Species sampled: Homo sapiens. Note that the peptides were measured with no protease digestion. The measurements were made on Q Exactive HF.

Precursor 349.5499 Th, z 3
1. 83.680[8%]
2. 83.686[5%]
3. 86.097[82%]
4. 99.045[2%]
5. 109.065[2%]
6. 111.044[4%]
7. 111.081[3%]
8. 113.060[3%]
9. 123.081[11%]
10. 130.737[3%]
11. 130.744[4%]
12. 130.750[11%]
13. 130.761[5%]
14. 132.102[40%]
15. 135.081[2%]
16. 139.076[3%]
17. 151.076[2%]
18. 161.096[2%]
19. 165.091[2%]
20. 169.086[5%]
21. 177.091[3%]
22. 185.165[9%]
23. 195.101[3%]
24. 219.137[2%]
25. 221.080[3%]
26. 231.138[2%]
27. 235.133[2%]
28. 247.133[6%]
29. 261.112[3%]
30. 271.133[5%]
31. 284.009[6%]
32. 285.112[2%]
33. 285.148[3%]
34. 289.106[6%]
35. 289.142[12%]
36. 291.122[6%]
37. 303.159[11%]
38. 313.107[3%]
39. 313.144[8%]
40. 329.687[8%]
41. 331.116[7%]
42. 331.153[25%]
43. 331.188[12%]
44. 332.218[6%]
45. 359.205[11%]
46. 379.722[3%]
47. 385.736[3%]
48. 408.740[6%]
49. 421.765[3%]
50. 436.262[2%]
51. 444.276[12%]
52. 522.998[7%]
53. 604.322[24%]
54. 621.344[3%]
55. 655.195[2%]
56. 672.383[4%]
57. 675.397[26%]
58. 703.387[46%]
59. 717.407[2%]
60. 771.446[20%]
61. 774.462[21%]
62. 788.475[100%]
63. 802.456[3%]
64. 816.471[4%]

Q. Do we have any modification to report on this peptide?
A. Nope.

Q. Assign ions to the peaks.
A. y1 +L = 132.102, b5 = 604.322, b6 +V = 703.387, b7 +L = 816.471, b7^2 = 408.740, a6 = 675.397, a7 = 788.475, immonium L/I = 86.097

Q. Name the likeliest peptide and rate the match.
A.
1) GRFKDVLVL | 95%

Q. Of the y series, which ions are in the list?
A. y1.

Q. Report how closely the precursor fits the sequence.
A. The error is -0.5 ppm, given a calculated m/z of 349.5501.

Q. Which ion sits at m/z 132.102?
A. The peak at m/z 132.102 is assigned to y1, which represents the last residue (L), charge 1+.

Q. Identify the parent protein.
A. Rho guanine nucleotide exchange factor 2 (ARHGEF2, Q92974), residues 486 to 494.